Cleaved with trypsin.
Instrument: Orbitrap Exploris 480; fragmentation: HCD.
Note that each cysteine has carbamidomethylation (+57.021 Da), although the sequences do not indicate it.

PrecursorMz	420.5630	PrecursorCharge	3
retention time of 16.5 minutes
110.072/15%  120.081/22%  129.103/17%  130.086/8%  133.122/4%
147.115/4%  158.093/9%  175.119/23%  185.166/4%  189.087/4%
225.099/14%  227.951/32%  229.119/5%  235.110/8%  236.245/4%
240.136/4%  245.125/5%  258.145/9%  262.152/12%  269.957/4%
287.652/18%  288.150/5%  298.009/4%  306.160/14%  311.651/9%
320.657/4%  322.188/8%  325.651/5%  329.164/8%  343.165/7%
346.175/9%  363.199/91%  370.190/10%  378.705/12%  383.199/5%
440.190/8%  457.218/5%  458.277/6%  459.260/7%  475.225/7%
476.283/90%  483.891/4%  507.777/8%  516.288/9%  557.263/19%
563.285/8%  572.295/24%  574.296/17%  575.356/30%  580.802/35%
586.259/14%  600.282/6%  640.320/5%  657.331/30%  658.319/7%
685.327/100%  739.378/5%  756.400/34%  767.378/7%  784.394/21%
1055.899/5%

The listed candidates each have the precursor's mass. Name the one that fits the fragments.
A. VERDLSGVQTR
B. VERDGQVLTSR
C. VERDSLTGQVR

Option: B; peptide: VERDGQVLTSR.

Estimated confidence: 99%
Assigned peaks:
m/z 158.093: y1-NH3
m/z 175.119: y1
m/z 189.087: int TS
m/z 229.119: b2
m/z 245.125: y2-NH3
m/z 262.152: y2
m/z 343.165: b6²⁺
m/z 346.175: y3-NH3
m/z 363.199: y3
m/z 457.218: int RDGQ
m/z 458.277: y4-H2O
m/z 459.260: y4-NH3
m/z 476.283: y4
m/z 507.777: y9-NH3²⁺
m/z 516.288: y9²⁺
m/z 557.263: b5
m/z 572.295: y10-NH3²⁺
m/z 575.356: y5
m/z 580.802: y10²⁺
m/z 657.331: a6
m/z 685.327: b6
m/z 756.400: a7
m/z 767.378: b7-NH3
m/z 784.394: b7